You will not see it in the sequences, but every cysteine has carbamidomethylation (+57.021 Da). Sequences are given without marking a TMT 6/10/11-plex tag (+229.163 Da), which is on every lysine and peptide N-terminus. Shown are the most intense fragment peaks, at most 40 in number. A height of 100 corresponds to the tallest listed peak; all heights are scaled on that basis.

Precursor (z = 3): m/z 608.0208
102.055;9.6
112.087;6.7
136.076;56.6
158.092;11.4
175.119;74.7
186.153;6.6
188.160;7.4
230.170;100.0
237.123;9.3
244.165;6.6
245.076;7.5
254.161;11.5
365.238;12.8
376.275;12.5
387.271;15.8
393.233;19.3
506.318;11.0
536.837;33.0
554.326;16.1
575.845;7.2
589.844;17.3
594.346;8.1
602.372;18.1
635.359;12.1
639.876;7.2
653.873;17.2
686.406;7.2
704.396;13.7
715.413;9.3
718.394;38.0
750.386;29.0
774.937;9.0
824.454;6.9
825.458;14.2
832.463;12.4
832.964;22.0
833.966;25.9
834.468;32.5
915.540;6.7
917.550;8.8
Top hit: YLEDKAQELVR [99%]
Molecular formula: C76[13C]8H138N18[15N]2O24
Calculated monoisotopic mass: 1821.0402 Da
Explained intensity: 69%
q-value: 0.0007
From protein: Laminin subunit beta-1 (Lamb1, P02469)
Position in protein: 1753-1763
Taxon: Mus musculus
Residues the ladder does not order: none
Peak annotations: {"y_1": 175.12, "y_3": 387.27, "y_6": 715.41, "y_7²⁺": 536.84, "y_8²⁺": 594.35, "b_1": 393.23, "b_2": 506.32, "b_3": 635.36, "b_4": 750.39, "b_5²⁺": 554.33, "b_6²⁺": 589.84, "b_7²⁺": 653.87, "b_8²⁺": 718.39, "b_9²⁺": 774.94, "y_1-NH3": 158.09, "a_1": 365.24, "internal ED": 245.08, "internal KAQE": 686.41, "imm E": 102.06, "imm R-NH3": 112.09, "imm Y": 136.08, "tag ion": 230.17}

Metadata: Taxonomy: Mus musculus. Sample conditions: strain: C57BL/6 background; material: tibialis anterior muscle; health: mixed: healthy and Duchenne muscular dystrophy models; multiplexed genotypes: wild type, mdx, mdx52 (3 mice each); fraction: IEF fraction 59. Enzymatic digestion was performed using trypsin. MS2 spectra: HCD, acquired on Q Exactive.